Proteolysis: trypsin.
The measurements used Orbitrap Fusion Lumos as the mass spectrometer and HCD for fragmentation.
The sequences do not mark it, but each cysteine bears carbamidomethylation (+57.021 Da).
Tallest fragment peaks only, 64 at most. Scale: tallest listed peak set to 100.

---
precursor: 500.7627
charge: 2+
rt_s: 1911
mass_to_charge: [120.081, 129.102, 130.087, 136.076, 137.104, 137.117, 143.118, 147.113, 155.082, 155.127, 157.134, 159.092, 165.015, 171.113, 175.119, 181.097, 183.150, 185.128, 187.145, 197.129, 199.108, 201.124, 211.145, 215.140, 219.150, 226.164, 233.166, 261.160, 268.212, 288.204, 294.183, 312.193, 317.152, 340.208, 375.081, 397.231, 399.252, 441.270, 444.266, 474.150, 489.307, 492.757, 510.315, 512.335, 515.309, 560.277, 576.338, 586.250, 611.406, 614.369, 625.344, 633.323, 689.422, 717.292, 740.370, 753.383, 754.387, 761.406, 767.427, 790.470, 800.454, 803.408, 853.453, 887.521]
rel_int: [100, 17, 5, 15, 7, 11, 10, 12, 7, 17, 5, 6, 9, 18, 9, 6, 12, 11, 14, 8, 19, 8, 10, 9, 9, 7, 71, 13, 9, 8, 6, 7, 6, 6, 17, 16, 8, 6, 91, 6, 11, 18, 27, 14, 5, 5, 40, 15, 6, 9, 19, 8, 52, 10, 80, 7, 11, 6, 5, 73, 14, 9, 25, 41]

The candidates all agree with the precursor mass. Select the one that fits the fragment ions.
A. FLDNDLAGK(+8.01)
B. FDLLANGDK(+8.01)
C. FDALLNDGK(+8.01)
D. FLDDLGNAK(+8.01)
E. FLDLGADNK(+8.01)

D
How many b and y ions match? 5 for A, 3 for B, 2 for C, 9 for D and 5 for E.

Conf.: 99%
Peak labels: {"immonium F": 120.081, "y1-18": 137.117, "y1": 155.127, "y2": 226.164, "a2": 233.166, "b2": 261.160, "y3": 340.208, "y4": 397.231, "y5": 510.315, "y6": 625.344, "y7": 740.370, "y8": 853.453}